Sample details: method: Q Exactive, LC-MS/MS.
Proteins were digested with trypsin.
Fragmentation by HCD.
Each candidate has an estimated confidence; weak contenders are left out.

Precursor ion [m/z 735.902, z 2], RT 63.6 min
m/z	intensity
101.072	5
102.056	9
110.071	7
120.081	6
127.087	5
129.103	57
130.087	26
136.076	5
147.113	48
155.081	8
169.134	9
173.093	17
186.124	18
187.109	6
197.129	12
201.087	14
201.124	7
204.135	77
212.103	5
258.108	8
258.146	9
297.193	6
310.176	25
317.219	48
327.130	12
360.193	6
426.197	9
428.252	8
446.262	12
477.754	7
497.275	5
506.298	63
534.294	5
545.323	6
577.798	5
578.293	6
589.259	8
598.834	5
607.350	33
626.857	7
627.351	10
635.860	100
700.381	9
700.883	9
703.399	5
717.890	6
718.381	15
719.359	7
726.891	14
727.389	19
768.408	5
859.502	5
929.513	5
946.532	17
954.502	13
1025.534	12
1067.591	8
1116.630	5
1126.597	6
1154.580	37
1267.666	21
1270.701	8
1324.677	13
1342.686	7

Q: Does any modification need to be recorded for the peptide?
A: None to report.

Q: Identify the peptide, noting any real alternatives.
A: AEGPGLSRTGVELGK
How sure: almost certain, 99%
Not ruled out: nothing close

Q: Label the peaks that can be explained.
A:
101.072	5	n/a
102.056	9	imm E
110.071	7	n/a
120.081	6	n/a
127.087	5	int(GP-CO)
129.103	57	y1-H2O
130.087	26	y1-NH3
136.076	5	n/a
147.113	48	y1
155.081	8	int(GP)
169.134	9	n/a
173.093	17	a2
186.124	18	y2-H2O
187.109	6	y2-NH3
197.129	12	n/a
201.087	14	b2
201.124	7	int(LS)
204.135	77	y2
212.103	5	int(GPG)
258.108	8	b3
258.146	9	int(GLS)
297.193	6	n/a
310.176	25	n/a
317.219	48	y3
327.130	12	n/a
360.193	6	n/a
426.197	9	n/a
428.252	8	y4-H2O
446.262	12	y4
477.754	7	n/a
497.275	5	n/a
506.298	63	n/a
534.294	5	n/a
545.323	6	n/a
577.798	5	b12++
578.293	6	n/a
589.259	8	n/a
598.834	5	y12-NH3++
607.350	33	y12++
626.857	7	y13-H2O++
627.351	10	y13-NH3++
635.860	100	y13++
700.381	9	y14++
700.883	9	y14++ M+1
703.399	5	y7
717.890	6	n/a
718.381	15	n/a
719.359	7	n/a
726.891	14	p-H2O++
727.389	19	p-NH3++
768.408	5	b8
859.502	5	y8
929.513	5	y9-NH3
946.532	17	y9
954.502	13	n/a
1025.534	12	b11
1067.591	8	n/a
1116.630	5	y11
1126.597	6	n/a
1154.580	37	b12
1267.666	21	b13
1270.701	8	n/a
1324.677	13	b14
1342.686	7	n/a